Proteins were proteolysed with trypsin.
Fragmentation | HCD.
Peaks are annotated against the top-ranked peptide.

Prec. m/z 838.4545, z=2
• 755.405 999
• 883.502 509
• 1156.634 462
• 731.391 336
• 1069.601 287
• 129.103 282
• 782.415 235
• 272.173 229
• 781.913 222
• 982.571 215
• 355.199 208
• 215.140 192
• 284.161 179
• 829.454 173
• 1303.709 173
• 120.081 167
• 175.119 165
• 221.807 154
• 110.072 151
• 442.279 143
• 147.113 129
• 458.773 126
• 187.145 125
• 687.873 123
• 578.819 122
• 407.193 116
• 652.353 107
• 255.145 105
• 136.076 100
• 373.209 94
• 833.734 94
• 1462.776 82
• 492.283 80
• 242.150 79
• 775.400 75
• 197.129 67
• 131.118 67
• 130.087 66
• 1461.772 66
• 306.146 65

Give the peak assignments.
y1 +R 175.119 | y2 +P 272.173 | y4 +AV 442.279 | y7 +PSE 755.405 | y8 +K 883.502 | y9 +V 982.571 | y10 +S 1069.601 | y11 +S 1156.634 | y11^2 578.819 | y12 +F 1303.709 | y12^2 652.353 | y13^2 +A 687.873 | y14 +S 1461.772 | y14^2 731.391 | y15^2 +T 781.913 | b2 +IT 215.140 | b4 +SA 373.209 | y2-NH3 255.145 | b2-H2O 197.129 | b3-H2O 284.161 | b4-H2O 355.199 | b8-H2O 775.400 | a2 187.145 | precursor-H2O^2 829.454 | internal SAF 306.146 | internal TSAF 407.193 | immonium F 120.081 | y15^2 M+1 782.415 | y14 M+1 1462.776

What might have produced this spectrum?
ITSAFSSVKPSEAVPR [99%]

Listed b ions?
b2 and b4.

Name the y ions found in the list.
y1, y2, y4, y7, y8, y9, y10, y11, y12, y13, y14 and y15.